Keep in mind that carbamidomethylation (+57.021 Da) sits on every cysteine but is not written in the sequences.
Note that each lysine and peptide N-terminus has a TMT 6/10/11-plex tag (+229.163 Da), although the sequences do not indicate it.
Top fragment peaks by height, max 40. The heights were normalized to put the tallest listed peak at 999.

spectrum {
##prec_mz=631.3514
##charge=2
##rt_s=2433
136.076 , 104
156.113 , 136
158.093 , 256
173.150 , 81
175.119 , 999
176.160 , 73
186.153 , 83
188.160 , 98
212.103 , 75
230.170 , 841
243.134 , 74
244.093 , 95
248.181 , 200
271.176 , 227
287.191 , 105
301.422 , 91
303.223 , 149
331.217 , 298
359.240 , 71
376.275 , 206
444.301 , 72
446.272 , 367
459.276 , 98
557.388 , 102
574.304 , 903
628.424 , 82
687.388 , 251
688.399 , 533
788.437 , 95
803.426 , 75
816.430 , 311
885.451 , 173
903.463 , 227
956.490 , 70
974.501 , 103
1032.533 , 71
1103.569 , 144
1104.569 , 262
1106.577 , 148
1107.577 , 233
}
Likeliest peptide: TQDLESALR [very strong, 99%]
Explained intensity: 72%
Backbone bonds with an ion: 8 of 8
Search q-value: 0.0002
Protein's organism: Mus musculus
Precursor neutral mass: 1260.688 Da
Peak assignments: 158.093 -> y1-NH3 | 175.119 -> y1 | 230.170 -> tag ion | 243.134 -> internal LE | 244.093 -> internal QD | 271.176 -> y2-NH3 | 303.223 -> a1 | 331.217 -> b1 | 359.240 -> y3 | 446.272 -> y4 | 459.276 -> b2 | 574.304 -> b3 | 687.388 -> b4 | 688.399 -> y6 | 788.437 -> a5 | 803.426 -> y7 | 816.430 -> b5 | 885.451 -> b6-H2O | 903.463 -> b6 | 956.490 -> b7-H2O | 974.501 -> b7

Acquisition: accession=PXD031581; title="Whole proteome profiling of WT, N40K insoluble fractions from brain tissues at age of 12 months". organism=Mus musculus. Protease used: trypsin. Acquisition details: instrument Q Exactive HF, fragmentation HCD.